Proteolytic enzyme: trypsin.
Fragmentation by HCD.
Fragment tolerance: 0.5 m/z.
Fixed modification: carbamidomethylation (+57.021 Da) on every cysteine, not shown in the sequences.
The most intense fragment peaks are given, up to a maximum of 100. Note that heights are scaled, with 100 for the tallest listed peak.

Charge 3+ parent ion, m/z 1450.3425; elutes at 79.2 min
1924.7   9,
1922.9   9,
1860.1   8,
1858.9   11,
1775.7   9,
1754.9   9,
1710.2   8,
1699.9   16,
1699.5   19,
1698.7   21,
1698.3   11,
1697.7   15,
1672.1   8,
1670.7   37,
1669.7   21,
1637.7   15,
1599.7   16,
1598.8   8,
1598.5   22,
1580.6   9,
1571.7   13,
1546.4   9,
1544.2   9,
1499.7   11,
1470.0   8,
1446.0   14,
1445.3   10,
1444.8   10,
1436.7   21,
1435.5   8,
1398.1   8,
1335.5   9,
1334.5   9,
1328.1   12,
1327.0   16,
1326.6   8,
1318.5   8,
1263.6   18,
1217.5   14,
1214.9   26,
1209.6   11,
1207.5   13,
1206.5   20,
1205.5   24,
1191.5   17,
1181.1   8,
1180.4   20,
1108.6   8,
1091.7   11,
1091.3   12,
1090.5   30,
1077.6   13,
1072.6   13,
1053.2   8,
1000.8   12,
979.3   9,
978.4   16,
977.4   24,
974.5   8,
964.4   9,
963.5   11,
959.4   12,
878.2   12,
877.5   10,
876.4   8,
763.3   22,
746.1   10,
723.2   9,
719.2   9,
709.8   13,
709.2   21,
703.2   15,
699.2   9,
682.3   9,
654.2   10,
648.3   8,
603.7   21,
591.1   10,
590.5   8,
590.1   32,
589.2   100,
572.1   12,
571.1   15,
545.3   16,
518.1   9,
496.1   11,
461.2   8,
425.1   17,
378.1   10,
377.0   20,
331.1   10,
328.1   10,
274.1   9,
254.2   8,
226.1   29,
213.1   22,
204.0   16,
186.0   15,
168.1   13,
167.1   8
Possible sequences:
- RPCFSDLTLDETYVPKPFDGESFTFHADICTLPDTEK, 99%
Modified residues: only the fixed ones
Molecular formula: C194H286N46O64S2
Precursor error: +1.8 ppm
Matched intensity: 36%
Backbone bonds with an ion: 17 of 36
Precursor neutral mass: 4348.006 Da
Residues the ladder does not order: R1-P2, C3-S5, Y13-V14, P15-K16, P17-H26, C30-L32, P33-D34, T35-K37
Labelled peaks: 377.0 is y3, 589.2 is y5, 963.5 is y8, 1191.5 is y10, 1327.0 is y23^2, 254.2 is b2, 648.3 is b5, 763.3 is b6, 876.4 is b7, 977.4 is b8, 1090.5 is b9, 1205.5 is b10, 1334.5 is b11, 1435.5 is b12, 1697.7 is b14, 1922.9 is b16, 1544.2 is b26^2, 1637.7 is b28^2, 959.4 is b8-H2O, 1580.6 is b13-H2O, 226.1 is a2, 1669.7 is a14, 590.1 is y5 isotope, 978.4 is b8 isotope, 1091.3 is b9 isotope, 1206.5 is b10 isotope, 1335.5 is b11 isotope